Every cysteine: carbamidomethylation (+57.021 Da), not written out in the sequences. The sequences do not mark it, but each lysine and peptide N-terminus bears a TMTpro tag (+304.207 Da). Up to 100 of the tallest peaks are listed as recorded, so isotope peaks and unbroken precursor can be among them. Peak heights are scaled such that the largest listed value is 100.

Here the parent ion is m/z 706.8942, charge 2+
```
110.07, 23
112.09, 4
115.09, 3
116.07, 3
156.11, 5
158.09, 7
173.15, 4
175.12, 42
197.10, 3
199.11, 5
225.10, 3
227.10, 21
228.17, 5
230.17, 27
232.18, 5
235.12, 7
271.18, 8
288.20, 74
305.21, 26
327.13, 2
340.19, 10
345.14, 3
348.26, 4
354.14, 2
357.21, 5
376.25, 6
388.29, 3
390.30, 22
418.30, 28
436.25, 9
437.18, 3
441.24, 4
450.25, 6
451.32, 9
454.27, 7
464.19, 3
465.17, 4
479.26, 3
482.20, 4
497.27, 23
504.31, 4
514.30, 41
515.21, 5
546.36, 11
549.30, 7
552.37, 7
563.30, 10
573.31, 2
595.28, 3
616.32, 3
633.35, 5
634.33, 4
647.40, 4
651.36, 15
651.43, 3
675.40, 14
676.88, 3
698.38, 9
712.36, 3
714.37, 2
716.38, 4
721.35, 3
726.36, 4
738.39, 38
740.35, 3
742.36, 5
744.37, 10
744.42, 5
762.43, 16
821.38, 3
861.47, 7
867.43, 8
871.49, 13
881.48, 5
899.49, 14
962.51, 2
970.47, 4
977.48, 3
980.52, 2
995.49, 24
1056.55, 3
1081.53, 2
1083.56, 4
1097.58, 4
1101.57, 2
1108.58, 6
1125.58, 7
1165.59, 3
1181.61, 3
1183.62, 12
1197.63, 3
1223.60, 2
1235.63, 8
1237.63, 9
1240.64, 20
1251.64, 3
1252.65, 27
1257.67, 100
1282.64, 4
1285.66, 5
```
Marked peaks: 175.12: y1+ +R, 288.20: y2+ +L, 514.30: y4+ +PE, 651.36: y5+ +H, 738.39: y6+ +S, 867.43: y7+ +E, 995.49: y8+ +Q, 418.30: b1+ +I, 546.36: b2+ +Q, 675.40: b3+ +E, 762.43: b4+ +S, 899.49: b5+ +H, 450.25: b5++, 1125.58: b7+ +PE, 563.30: b7++, 158.09: y1-NH3+, 271.18: y2-NH3+, 497.27: y4-NH3+, 633.35: y5-H2O+, 634.33: y5-NH3+, 977.48: y8-H2O+, 744.42: b4-H2O+, 881.48: b5-H2O+, 441.24: b5-H2O++, 390.30: a1+, 647.40: a3+, 871.49: a5+, 698.38: precursor-NH3++, 197.10: internal SH-CO, 199.11: internal PE-CO, 225.10: internal SH, 227.10: internal PE, 235.12: internal HP, 327.13: internal QES-H2O, 340.19: internal PEL, 345.14: internal QES, 354.14: internal ESH, 482.20: internal QESH, 110.07: immonium H, 112.09: immonium R-NH3, 305.21: tag ion
Best match: IQESHPELR 99%
Modifications: only the fixed ones
Elemental formula: C55[13C]7H102N16[15N]2O19
Calculated mass: 1411.7744 Da
Bond coverage: 7 of 8
Source protein: Sideroflexin-1 (SFXN1, Q9H9B4)
Location: 306-314
Precursor neutral mass: 1411.774 Da
Order not shown by the fragments: P6-E7

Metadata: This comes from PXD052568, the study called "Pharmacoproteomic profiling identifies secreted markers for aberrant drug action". The biological material was derived from Homo sapiens. Sample details: strain: HepaRG. For digestion, trypsin was used.